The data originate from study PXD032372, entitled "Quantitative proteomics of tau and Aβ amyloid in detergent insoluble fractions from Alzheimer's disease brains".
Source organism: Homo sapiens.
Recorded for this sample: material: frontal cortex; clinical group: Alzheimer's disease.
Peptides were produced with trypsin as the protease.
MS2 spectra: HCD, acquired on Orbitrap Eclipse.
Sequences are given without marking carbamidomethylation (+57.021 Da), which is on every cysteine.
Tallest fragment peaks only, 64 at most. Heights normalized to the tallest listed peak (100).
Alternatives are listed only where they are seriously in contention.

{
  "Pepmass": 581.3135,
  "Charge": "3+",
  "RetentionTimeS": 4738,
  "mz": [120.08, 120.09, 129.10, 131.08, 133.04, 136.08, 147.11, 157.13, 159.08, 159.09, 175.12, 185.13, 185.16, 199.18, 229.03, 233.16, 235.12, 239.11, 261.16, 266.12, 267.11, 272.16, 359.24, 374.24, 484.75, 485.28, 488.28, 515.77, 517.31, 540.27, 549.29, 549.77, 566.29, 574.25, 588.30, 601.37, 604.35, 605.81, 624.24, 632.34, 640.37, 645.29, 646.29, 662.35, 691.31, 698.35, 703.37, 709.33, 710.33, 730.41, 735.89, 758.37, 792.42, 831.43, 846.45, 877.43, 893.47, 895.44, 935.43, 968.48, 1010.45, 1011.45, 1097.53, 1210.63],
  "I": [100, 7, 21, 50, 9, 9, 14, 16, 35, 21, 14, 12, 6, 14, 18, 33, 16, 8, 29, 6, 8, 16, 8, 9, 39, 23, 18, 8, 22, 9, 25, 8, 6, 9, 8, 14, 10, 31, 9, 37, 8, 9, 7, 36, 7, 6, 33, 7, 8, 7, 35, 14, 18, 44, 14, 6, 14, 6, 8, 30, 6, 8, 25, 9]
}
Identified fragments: -
Candidate: no confident match
Neutral mass: 1740.919 Da